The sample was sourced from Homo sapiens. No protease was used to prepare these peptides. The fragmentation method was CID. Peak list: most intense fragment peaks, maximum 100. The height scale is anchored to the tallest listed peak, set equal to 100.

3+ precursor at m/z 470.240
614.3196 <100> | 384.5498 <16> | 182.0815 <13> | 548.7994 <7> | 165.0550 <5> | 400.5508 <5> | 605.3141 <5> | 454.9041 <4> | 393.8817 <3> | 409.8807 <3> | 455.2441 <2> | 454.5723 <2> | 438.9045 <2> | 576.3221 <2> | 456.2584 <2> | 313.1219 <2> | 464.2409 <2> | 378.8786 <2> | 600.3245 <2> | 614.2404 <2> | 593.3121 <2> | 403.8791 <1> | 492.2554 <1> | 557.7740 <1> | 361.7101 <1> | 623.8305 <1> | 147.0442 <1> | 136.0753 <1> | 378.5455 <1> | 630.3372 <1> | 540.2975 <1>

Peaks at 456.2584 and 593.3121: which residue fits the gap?
A gap of 137.0537 fits histidine (H), residue mass 137.0589.

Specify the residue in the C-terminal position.
Y, that is, tyrosine.

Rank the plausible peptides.
1. ARLDHKFDLMY, 99%

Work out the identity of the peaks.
[(136.0753, "imm Y"), (182.0815, "y1"), (313.1219, "y2"), (456.2584, "b4"), (464.2409, "precursor-H2O³⁺"), (492.2554, "b8²⁺"), (548.7994, "b9²⁺"), (593.3121, "b5"), (605.3141, "b10-H2O²⁺"), (614.3196, "b10²⁺")]

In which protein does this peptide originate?
Tubulin alpha chain-like 3 (TUBAL3, A6NHL2), residues 396 to 406 (not unique: other genes encoding it, 6).

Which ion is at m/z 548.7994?
Ion b9²⁺ is the peak at m/z 548.7994: the first 9 residues (ARLDHKFDL), charge 2+.

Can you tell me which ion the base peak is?
The ion b10²⁺ accounts for m/z 614.3196: the first 10 residues (ARLDHKFDLM), charge 2+.